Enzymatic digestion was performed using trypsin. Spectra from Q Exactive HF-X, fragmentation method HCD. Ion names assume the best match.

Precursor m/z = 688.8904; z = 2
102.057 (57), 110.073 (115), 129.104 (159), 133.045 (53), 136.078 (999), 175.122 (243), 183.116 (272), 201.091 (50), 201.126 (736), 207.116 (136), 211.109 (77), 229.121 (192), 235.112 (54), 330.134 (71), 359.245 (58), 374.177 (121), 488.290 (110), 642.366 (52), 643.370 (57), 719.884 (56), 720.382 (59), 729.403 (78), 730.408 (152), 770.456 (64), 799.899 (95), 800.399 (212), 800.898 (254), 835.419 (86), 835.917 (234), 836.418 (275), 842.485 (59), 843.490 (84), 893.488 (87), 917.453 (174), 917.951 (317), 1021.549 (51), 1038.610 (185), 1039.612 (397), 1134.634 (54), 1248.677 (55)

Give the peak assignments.
175.12: y1, 893.49: y7, 1021.55: y8, 1134.63: y9, 1248.68: y10, 842.49: b7-NH3, 102.06: imm(E), 136.08: imm(Y)

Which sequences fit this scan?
{"KNLQYIVDVER": "99%"}

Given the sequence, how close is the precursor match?
The calculated value is m/z 688.8803, and the resulting error is +14.7 ppm.